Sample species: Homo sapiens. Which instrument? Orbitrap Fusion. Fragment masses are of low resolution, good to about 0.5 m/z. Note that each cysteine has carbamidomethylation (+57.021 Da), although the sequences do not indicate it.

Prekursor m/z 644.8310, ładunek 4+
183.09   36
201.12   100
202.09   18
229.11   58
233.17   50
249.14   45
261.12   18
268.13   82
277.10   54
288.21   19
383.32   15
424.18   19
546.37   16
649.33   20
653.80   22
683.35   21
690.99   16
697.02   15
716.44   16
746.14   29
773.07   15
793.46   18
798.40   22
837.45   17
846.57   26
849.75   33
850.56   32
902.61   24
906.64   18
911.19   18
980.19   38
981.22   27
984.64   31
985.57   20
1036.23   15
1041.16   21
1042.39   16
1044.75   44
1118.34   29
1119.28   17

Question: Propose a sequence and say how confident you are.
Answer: LDIFEFLNHVEDGLK(+8.01)DHYDIK(+8.01) (prob. 0.99)

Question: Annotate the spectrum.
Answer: y2+ 268.13, y3+ 383.32, y4+ 546.37, y5+ 683.35, y6+ 798.40, y14++ 849.75, y15++ 906.64, y16++ 980.19, y16+++ 653.80, y17++ 1044.75, y17+++ 697.02, y18++ 1118.34, b2+ 229.11, a2+ 201.12

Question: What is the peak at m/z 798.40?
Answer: Peak at m/z 798.40, assigned y6+: the last 6 residues (DHYDIK), charge 1+.

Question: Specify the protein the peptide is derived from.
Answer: Cullin-associated NEDD8-dissociated protein 1 (CAND1, Q86VP6), residues 1100 to 1120.

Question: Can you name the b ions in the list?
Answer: b2.